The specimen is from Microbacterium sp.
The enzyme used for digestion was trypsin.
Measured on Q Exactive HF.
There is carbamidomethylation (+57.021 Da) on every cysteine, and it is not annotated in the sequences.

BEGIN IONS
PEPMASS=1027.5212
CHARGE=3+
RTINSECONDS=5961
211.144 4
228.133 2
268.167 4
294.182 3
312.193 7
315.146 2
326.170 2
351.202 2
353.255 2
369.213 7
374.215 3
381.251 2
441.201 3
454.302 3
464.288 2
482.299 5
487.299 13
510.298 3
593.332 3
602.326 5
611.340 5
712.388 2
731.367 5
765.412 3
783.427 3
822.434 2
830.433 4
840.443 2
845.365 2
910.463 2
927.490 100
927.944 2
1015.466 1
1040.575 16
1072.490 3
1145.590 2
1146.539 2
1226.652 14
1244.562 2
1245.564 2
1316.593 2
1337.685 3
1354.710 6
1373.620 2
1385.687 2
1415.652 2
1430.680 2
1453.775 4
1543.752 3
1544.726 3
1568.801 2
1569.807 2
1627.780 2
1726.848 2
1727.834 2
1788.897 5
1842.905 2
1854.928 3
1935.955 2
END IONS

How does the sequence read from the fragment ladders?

A precursor at m/z 1027.5212 with charge 3+ means a neutral mass of 3079.542 Da.

Take water plus a proton (19.018) as the start and read the y series from the C-terminus:
y? 374.215: +355.197 = a gap, left open
y? 487.299: +113.084 = L/I
y? 602.326: +115.027 = D
y? 731.367: +129.041 = E
y? 830.433: +99.066 = V
y? 927.490: +97.057 = P
y? 1040.575: +113.085 = L/I
y? 1226.652: +186.077 = W
y? 1354.710: +128.058 = Q
y? 1453.775: +99.065 = V
y? 1568.801: +115.026 = D
y? 1788.897: +220.096 = a gap that fits G + Y (order open)
y? 1935.955: +147.058 = F
Difference between MH+ and the last y ion: 1144.59 = a gap, left open

b ladder, starting at 1.007 for a proton, read from the N-terminus:
b? 312.193: +311.186 = a gap, left open
b? 369.213: +57.020 = G
b? 482.299: +113.086 = L/I
b? 611.340: +129.041 = E
b? 712.388: +101.048 = T
b? 783.427: +71.039 = A
b? 840.443: +57.016 = G
b? 1145.590: +305.147 = a gap, left open
b? 1627.780: +482.190 = a gap, left open
b? 1726.848: +99.068 = V

These singly charged ions give only part of the sequence: [311.186]GLETAG[305.147]F[220.096]DVQWLPVEDL[355.197]. Mass does not tell L from I, so L stands for either.

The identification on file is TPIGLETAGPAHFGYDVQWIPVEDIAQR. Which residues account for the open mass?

- TPI: calculated 311.185, observed 311.186
- PAH: calculated 305.149, observed 305.147
- GY: calculated 220.085, observed 220.096
- AQR: calculated 355.197, observed 355.197
The whole peptide comes to 3079.540 Da, against 3079.542 measured.

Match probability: 99%
Peak assignments:
  211.144 PI internal
  228.133 VQ internal
  268.167 PIG internal
  294.182 b3-H2O
  312.193 b3
  315.146 QW internal
  326.170 PVE internal
  351.202 b4-H2O
  369.213 b4
  374.215 y3
  381.251 PIGL internal
  441.201 PVED internal
  454.302 a5
  464.288 b5-H2O
  482.299 b5
  487.299 y4
  593.332 b6-H2O
  602.326 y5
  611.340 b6
  712.388 b7
  731.367 y6
  765.412 b8-H2O
  783.427 b8
  822.434 b9-H2O
  830.433 y7
  840.443 b9
  910.463 y8-NH3
  927.490 y8
  927.944 b18²⁺
  1040.575 y9
  1145.590 b12
  1226.652 y10
  1337.685 y11-NH3
  1354.710 y11
  1453.775 y12
  1568.801 y13
  1569.807 y13 M+1
  1627.780 b16
  1726.848 b17
  1788.897 y15
  1854.928 b18
  1935.955 y16